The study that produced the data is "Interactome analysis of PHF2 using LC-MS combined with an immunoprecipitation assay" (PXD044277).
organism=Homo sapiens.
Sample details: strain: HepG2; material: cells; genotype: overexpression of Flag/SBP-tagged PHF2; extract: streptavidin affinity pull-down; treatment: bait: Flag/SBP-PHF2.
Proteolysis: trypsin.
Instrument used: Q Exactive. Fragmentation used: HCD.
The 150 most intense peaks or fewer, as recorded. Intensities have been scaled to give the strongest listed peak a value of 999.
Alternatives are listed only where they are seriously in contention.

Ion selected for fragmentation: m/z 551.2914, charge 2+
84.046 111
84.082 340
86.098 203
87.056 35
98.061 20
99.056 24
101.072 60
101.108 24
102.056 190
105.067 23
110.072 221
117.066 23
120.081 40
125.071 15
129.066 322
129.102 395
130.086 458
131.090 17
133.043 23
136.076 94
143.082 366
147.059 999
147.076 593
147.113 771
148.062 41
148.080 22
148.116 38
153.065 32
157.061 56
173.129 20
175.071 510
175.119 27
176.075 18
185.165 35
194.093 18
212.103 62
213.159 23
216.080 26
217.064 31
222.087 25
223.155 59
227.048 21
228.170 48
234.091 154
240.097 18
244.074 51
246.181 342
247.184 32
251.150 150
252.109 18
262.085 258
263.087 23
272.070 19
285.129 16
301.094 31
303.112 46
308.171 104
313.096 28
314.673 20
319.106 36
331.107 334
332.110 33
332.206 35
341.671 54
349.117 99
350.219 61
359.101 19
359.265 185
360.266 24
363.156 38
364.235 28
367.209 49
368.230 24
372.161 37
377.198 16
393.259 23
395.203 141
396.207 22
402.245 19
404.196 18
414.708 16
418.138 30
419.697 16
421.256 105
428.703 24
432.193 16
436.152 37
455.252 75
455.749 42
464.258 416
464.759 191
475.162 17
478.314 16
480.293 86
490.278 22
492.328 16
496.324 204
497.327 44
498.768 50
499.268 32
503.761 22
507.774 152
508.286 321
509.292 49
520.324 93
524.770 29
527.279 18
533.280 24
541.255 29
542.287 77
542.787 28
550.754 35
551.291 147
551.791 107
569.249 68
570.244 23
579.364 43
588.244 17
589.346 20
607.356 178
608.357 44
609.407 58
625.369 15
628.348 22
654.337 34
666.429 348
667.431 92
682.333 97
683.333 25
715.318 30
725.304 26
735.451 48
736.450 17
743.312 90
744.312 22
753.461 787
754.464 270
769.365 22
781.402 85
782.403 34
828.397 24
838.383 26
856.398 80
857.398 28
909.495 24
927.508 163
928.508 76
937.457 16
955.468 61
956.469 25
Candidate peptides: none found
Neutral mass: 1100.568 Da